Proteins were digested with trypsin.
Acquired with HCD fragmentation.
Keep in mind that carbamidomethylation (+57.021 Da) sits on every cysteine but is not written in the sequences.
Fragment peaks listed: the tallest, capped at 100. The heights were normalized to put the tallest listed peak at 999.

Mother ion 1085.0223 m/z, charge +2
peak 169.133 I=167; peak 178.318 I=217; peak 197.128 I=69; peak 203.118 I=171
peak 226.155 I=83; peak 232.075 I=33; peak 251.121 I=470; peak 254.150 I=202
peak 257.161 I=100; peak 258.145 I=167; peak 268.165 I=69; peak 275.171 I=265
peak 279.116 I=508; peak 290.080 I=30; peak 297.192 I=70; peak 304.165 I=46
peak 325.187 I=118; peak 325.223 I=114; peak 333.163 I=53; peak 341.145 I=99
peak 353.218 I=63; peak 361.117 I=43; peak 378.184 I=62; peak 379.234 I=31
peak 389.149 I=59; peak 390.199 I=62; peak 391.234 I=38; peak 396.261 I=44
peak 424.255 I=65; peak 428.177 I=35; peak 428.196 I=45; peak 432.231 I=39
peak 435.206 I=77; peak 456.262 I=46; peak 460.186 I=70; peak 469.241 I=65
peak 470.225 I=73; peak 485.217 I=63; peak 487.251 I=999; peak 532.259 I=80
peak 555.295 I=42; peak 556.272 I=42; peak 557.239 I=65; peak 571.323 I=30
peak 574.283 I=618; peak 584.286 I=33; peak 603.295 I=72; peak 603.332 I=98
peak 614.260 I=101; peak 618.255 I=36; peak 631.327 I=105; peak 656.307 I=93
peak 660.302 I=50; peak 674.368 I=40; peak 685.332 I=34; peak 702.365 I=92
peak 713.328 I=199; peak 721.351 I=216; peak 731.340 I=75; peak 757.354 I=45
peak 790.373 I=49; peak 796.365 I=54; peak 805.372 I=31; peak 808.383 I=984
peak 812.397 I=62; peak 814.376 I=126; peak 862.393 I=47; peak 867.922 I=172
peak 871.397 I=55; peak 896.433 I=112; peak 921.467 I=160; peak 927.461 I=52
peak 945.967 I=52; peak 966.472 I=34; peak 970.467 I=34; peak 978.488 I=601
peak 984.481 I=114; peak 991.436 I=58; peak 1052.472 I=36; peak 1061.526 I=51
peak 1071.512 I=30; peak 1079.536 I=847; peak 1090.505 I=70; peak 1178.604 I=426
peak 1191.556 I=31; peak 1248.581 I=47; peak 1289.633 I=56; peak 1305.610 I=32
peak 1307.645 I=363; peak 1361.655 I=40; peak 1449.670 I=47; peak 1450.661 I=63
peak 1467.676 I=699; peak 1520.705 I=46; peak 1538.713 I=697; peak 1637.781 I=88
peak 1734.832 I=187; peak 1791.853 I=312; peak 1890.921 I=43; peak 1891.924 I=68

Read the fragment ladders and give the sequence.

In neutral form, the 2+ precursor at m/z 1085.0223 has a mass of 2168.030 Da.

y ladder as read from the C-terminus, with water plus a proton (19.018) as the base:
y2 275.171: +256.153 = a gap that could be K + Q
y3 390.199: +115.028 = D
y4 487.251: +97.052 = P
y5 574.283: +87.032 = S
y6 721.351: +147.068 = F
y7 808.383: +87.032 = S
y8 921.467: +113.084 = L/I
y9 978.488: +57.021 = G
y10 1079.536: +101.048 = T
y11 1178.604: +99.068 = V
y12 1307.645: +129.041 = E
y13 1467.676: +160.031 = C(+57.02)
y14 1538.713: +71.037 = A
y15 1637.781: +99.068 = V
y16 1734.832: +97.051 = P
y17 1791.853: +57.021 = G
y18 1890.921: +99.068 = V
From the end of the y ladder to the whole peptide (MH+): 278.12 = a gap that could be F + M

We read the b series from the N-terminus, starting from a proton (1.007):
b2 279.116: +278.109 = a gap that could be D + Y, or F + M
b3 378.184: +99.068 = V
b4 435.206: +57.022 = G
b5 532.259: +97.053 = P
b6 631.327: +99.068 = V
b7 702.365: +71.038 = A
b8 862.393: +160.028 = C(+57.02)
b9 991.436: +129.043 = E
b10 1090.505: +99.069 = V
b11 1191.556: +101.051 = T
b12 1248.581: +57.025 = G
b13 1361.655: +113.074 = L/I

Result: <gap 278.109>VGPVACEVTGLSFSPD<gap 256.153>, incomplete where a mass is shown. Leu and Ile weigh the same, so both are written L.

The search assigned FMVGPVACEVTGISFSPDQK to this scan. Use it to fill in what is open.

- FM: calculated 278.109, observed 278.109
- QK: calculated 256.154, observed 256.153
Peptide mass: 2168.028 Da (calculated).

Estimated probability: 99%
Assignments: 169.133 internal PV-CO, 197.128 internal PV, 232.075 internal AC, 251.121 a2, 254.150 internal VGP, 257.161 y2-H2O, 258.145 y2-NH3, 268.165 internal PVA, 275.171 y2, 279.116 b2, 290.080 internal CE, 325.187 internal GPVA, 341.145 internal PDQ, 353.218 internal VGPV, 361.117 internal ACE, 378.184 b3, 389.149 internal CEV, 390.199 y3, 428.177 internal SPDQ, 428.196 internal PVAC, 435.206 b4, 460.186 internal VACE, 469.241 y4-H2O, 470.225 y4-NH3, 487.251 y4, 532.259 b5, 556.272 y5-H2O, 557.239 internal PVACE, 574.283 y5, 603.332 a6, 631.327 b6, 656.307 internal PVACEV, 674.368 a7, 702.365 b7, 721.351 y6, 790.373 y7-H2O, 808.383 y7, 862.393 b8, 867.922 y16++, 896.433 y17++, 921.467 y8, 945.967 y18++, 978.488 y9, 991.436 b9, 1061.526 y10-H2O, 1079.536 y10, 1090.505 b10, 1178.604 y11, 1191.556 b11, 1248.581 b12, 1289.633 y12-H2O, 1307.645 y12, 1361.655 b13, 1449.670 y13-H2O, 1450.661 y13-NH3, 1467.676 y13, 1520.705 y14-H2O, 1538.713 y14, 1637.781 y15, 1734.832 y16, 1791.853 y17, 1890.921 y18, 1891.924 y18 iso1